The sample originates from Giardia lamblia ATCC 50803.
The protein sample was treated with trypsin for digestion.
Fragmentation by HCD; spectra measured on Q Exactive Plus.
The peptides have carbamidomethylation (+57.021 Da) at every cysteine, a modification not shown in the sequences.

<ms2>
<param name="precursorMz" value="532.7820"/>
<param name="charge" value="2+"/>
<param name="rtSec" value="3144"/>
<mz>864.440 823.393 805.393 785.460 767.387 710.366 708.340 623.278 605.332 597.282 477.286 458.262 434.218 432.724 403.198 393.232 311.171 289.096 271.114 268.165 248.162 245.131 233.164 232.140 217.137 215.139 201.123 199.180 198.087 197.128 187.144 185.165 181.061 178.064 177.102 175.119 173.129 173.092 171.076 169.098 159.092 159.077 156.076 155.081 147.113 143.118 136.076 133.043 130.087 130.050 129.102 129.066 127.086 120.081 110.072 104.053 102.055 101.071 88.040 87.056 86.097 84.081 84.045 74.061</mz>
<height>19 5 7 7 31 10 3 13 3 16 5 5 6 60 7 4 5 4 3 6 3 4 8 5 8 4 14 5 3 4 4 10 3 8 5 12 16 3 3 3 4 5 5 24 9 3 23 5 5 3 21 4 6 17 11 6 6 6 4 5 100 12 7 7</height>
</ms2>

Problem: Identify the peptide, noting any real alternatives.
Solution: LSPGLYQMR
Chance of being right: 99%

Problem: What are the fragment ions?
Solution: y_1 +R at 175.119 | y_3 +QM at 434.218 | y_4 +Y at 597.282 | y_5 +L at 710.366 | y_6 +G at 767.387 | y_7 +P at 864.440 | y_7++ at 432.724 | b_2 +LS at 201.123 | a_2 at 173.129 | int(PG-CO) at 127.086 | int(PG) at 155.081 | int(PGL) at 268.165 | Q-NH3 immonium at 84.045 | L/I immonium at 86.097 | Q immonium at 101.071 | M immonium at 104.053 | Y immonium at 136.076

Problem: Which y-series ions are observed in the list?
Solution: y1, y3, y4, y5, y6 and y7.

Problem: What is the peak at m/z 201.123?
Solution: m/z 201.123 corresponds to b_2, i.e. the first 2 residues (LS), charge 1+.

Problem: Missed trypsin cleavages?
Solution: No missed sites.